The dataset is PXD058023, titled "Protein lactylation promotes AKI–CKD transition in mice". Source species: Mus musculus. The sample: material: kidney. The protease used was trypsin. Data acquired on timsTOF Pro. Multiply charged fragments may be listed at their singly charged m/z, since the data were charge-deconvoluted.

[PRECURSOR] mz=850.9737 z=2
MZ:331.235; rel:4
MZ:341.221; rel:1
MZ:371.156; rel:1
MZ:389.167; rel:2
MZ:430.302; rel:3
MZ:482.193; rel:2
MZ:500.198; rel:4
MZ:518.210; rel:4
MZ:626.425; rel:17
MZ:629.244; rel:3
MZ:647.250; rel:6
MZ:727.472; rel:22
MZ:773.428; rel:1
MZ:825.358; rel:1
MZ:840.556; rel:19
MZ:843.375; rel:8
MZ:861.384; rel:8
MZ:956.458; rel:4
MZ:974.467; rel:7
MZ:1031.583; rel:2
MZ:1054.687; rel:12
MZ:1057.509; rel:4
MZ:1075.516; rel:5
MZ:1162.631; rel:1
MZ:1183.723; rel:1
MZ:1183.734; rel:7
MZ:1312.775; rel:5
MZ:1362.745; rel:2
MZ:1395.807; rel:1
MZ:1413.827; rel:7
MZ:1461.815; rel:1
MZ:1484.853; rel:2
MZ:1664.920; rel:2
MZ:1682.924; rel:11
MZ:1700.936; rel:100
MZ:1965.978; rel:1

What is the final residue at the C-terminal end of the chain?
Residue: lysine (K).

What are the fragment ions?
331.235 → y3
371.156 → b4-H2O
389.167 → b4
430.302 → y4
500.198 → b5-H2O
518.210 → b5
626.425 → y6
629.244 → b6-H2O
647.250 → b6
727.472 → y7
840.556 → y8
843.375 → b7-H2O
861.384 → b7
956.458 → b8-H2O
974.467 → b8
1054.687 → y9
1057.509 → b9-H2O
1075.516 → b9
1183.734 → y10
1312.775 → y11
1395.807 → y12-H2O
1413.827 → y12
1484.853 → y13
1700.936 → precursor

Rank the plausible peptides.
{"ESATEEK[+86.0368]LTPVVLAK": "highly likely, 90%"}

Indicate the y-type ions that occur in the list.
y3, y4, y6, y7, y8, y9, y10, y11, y12 and y13.

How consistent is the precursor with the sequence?
Computed m/z 850.9695, giving +5.0 ppm error.